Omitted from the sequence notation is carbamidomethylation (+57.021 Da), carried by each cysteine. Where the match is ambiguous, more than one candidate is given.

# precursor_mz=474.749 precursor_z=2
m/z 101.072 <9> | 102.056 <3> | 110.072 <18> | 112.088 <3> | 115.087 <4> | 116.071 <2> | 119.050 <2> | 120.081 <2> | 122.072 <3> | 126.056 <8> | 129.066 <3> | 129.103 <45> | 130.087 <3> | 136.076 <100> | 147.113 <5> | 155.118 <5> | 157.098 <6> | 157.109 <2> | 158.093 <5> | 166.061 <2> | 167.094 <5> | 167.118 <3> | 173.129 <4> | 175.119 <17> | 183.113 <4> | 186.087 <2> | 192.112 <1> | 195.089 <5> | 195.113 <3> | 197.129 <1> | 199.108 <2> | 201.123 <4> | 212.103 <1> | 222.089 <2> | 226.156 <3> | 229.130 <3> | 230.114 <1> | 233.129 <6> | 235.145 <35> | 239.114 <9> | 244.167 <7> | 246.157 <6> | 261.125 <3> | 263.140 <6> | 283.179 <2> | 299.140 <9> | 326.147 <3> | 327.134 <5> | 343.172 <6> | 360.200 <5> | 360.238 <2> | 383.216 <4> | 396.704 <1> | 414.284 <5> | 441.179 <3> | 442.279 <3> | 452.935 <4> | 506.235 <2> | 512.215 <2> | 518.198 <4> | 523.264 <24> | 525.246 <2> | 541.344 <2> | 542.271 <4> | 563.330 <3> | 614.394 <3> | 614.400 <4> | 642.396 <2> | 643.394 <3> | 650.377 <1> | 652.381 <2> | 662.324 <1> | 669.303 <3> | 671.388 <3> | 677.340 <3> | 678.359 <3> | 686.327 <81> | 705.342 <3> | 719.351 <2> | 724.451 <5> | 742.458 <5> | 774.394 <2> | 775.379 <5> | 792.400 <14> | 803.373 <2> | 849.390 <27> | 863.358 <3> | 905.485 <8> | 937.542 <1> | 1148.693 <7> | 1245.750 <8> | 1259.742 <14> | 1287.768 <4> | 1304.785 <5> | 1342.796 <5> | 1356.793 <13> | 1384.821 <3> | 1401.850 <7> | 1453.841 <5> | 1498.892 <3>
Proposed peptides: {"[+43.0058]-LNDRYPK": "moderate"}
Fragment matches: 112.088 (Imm-R-NH3); 129.103 (a1); 130.087 (y1-NH3); 136.076 (Imm-Y); 147.113 (y1); 157.098 (b1); 226.156 (y2-H2O); 244.167 (y2); 396.704 (y6^2); 525.246 (b4-NH3); 542.271 (b4); 563.330 (y4); 678.359 (y5); 774.394 (y6-H2O); 775.379 (y6-NH3); 792.400 (y6)

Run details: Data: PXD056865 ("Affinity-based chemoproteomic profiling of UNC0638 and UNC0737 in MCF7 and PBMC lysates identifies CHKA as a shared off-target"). The sample originates from Homo sapiens. Recorded for this sample: strain: MCF7; material: whole cell lysate; extract: affinity pull-down on immobilised UNC0965 (biotinylated UNC0638). Protease used: trypsin. Instrument of acquisition: Q Exactive. Multiply charged fragments may be listed at their singly charged m/z, since the data were charge-deconvoluted.